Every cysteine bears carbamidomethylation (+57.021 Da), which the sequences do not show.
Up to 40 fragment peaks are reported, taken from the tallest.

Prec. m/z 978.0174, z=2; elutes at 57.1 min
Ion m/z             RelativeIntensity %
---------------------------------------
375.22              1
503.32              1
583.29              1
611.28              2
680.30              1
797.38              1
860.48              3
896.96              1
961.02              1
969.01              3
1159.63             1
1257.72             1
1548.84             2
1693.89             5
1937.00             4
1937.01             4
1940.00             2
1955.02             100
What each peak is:
1955.02	prec
1693.89	b17
969.01	prec-H2O(2+)
860.48	y8
1548.84	y15
611.28	b6
375.22	y3
1257.72	y12
680.30	b7-H2O
583.29	a6
503.32	y4
797.38	b8
Ranked matches: {"YVGSGFSVGLQGSVNKIDK": "90%"}
Precursor error: +2.2 ppm | Intensity explained: 89% | Bond coverage: 8 of 18 | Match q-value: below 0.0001 | Order taken from the database: Y1-S4, G5-F6, G9-Q11, G12-N15, D18-K19

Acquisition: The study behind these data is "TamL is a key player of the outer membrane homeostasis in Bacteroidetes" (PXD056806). Origin (species): Flavobacterium johnsoniae. Sample conditions: medium: CYE medium. Protease: trypsin. The instrument in this experiment was timsTOF Pro.